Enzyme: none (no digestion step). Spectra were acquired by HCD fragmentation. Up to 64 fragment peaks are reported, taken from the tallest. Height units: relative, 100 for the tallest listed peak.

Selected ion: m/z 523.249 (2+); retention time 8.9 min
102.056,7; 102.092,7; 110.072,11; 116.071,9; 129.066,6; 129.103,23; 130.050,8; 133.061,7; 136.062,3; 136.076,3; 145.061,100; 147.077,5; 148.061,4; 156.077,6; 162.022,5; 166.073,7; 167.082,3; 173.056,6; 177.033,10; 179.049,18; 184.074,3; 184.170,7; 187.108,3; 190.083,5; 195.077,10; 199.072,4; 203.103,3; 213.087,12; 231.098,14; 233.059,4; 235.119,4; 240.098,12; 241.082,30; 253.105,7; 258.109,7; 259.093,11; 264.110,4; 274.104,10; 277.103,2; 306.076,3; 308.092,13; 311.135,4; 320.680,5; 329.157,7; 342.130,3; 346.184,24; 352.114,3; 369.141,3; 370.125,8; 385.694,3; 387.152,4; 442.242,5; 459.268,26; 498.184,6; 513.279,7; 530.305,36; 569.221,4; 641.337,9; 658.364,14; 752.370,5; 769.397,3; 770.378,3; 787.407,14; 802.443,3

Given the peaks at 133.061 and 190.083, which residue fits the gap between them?
Peak-to-peak difference 57.022; matches glycine (G), residue mass 57.021.

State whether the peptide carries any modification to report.
None.

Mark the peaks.
- 133.061: y1 +N
- 190.083: y2 +G
- 346.184: y3 +R
- 459.268: y4 +L
- 530.305: y5 +A
- 658.364: y6 +Q
- 787.407: y7 +E
- 259.093: b2 +EE
- 173.056: y2-NH3
- 329.157: y3-NH3
- 442.242: y4-NH3
- 513.279: y5-NH3
- 641.337: y6-NH3
- 769.397: y7-H2O
- 770.378: y7-NH3
- 385.694: y7-NH3++
- 241.082: b2-H2O
- 370.125: b3-H2O
- 498.184: b4-H2O
- 569.221: b5-H2O
- 102.056: a1
- 231.098: a2
- 240.098: internal-EQ-H2O
- 258.109: internal-EQ
- 369.141: internal-EEQ-H2O
- 387.152: internal-EEQ

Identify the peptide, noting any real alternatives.
EEEQALRGN [0.99]